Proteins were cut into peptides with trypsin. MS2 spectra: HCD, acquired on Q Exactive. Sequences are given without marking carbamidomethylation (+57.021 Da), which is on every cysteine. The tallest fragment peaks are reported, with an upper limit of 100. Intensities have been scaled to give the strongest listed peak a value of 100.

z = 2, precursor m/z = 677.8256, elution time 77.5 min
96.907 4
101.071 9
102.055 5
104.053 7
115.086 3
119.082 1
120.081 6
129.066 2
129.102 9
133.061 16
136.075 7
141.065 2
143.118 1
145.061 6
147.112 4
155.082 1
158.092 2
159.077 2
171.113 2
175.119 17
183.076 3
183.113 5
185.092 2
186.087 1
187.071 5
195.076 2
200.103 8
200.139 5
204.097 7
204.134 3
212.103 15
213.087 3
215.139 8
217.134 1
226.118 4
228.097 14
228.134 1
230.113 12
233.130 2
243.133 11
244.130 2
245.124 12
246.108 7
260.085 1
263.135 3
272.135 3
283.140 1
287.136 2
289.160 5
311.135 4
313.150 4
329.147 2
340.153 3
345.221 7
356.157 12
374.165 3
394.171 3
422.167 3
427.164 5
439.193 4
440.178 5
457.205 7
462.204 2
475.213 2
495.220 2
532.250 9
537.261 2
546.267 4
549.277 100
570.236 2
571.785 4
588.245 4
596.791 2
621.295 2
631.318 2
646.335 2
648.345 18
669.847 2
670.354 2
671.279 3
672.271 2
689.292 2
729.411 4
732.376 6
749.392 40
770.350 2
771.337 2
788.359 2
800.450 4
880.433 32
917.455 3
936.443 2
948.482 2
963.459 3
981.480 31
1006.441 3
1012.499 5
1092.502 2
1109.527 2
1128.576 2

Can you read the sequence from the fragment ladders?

Precursor record: m/z 677.8256 | charge 2+ | neutral mass 1353.637 Da.

The y series is read from the C-terminus and starts from water plus a proton (19.018):
y1 175.119: +156.101 = R
y2 289.160: +114.041 = N
y4 549.277: +260.117 = a gap consistent with L/I + M(+15.99), or P + Y
y5 648.345: +99.068 = V
y6 749.392: +101.047 = T
y7 880.433: +131.041 = M
y8 981.480: +101.047 = T
Last y ion to whole peptide (MH+): 373.16 = an unresolved gap

Starting from a proton (1.007), the b series reads from the N-terminus:
b2 145.061: +144.054 = a gap consistent with G + S
b3 246.108: +101.047 = T
b4 374.165: +128.057 = Q
b5 475.213: +101.048 = T

The steps fix [144.054 Da]TQTMTV[260.117 Da]NR, where a mass stands for residues that they leave open.

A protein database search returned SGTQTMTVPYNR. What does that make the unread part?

- SG: calculated 144.053, observed 144.054
- PY: calculated 260.116, observed 260.117
Whole peptide: calculated 1353.635 Da, measured 1353.637.

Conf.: 99%
Ion assignments: 101.071: imm(Q); 104.053: imm(M); 136.075: imm(Y); 141.065: internal GT-H2O; 145.061: b2; 158.092: y1-NH3; 159.077: internal GT; 175.119: y1; 212.103: internal TQ-H2O; 228.097: b3-H2O; 230.113: internal TQ; 246.108: b3; 272.135: y2-NH3; 287.136: internal GTQ; 289.160: y2; 356.157: b4-H2O; 374.165: b4; 457.205: b5-H2O; 462.204: internal TQTM; 475.213: b5; 532.250: y4-NH3; 546.267: y9-H2O++; 549.277: y4; 588.245: b6-H2O; 596.791: y10-H2O++; 631.318: y5-NH3; 648.345: y5; 689.292: b7-H2O; 749.392: y6; 788.359: b8-H2O; 880.433: y7; 981.480: y8; 1092.502: y9-NH3